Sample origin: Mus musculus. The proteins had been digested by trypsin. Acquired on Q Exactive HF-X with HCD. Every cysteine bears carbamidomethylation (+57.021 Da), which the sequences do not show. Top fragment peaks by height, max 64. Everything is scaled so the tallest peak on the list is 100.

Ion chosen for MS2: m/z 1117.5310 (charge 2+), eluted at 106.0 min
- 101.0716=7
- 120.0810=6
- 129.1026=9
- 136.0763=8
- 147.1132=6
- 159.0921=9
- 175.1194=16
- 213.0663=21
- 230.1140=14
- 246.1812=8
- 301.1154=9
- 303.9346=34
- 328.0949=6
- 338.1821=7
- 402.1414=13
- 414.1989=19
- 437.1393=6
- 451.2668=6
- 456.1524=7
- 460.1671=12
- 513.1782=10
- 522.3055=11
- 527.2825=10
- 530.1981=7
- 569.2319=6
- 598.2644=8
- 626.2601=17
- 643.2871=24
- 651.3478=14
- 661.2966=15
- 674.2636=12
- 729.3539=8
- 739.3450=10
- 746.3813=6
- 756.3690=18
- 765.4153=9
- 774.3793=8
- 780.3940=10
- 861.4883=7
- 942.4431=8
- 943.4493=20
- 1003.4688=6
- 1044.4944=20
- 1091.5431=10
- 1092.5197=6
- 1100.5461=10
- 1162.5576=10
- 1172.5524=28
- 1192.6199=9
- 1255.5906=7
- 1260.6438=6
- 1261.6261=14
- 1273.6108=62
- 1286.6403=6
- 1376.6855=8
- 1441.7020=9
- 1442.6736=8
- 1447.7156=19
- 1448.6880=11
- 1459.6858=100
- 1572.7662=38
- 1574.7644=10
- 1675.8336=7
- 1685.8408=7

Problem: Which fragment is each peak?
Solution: 101.0716 immonium Q, 120.0810 immonium F, 129.1026 y1-18, 136.0763 immonium Y, 147.1132 y1, 230.1140 b2, 246.1812 y2, 460.1671 b4, 674.2636 b6, 765.4153 y6, 1091.5431 y8, 1376.6855 y11, 1447.7156 y12, 1675.8336 y14

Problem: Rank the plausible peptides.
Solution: TQDDVDIADVAYYFEKDVK
Reliability: 0.99
Alternatives: n/a